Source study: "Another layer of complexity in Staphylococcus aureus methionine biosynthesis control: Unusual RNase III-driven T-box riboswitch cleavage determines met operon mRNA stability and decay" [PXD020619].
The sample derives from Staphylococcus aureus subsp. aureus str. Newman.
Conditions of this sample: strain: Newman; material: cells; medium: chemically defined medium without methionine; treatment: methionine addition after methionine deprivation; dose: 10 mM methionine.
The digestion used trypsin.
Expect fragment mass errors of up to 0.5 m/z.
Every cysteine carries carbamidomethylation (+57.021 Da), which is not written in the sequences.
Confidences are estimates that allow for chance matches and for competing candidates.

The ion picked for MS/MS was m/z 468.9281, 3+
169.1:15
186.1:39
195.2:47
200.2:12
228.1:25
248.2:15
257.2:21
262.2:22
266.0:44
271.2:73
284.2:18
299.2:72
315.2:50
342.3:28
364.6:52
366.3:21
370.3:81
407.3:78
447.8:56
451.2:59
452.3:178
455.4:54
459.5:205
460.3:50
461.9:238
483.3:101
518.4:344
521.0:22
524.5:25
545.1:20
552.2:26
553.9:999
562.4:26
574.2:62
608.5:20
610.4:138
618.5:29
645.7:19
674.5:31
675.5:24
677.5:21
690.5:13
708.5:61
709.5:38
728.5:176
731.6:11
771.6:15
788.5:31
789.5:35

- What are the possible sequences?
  {"GGAIALGHPIGASGAR": "high"}

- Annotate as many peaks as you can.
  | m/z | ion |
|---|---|
| 553.9 | y12(2+) |
| 518.4 | y6 |
| 461.9 | y10(2+) |
| 728.5 | y8 |
| 610.4 | y13(2+) |
| 483.3 | b6 |
| 370.3 | b5 |
| 299.2 | b4 |
| 186.1 | b3 |
| 674.5 | y15(2+) |
| 677.5 | b8 |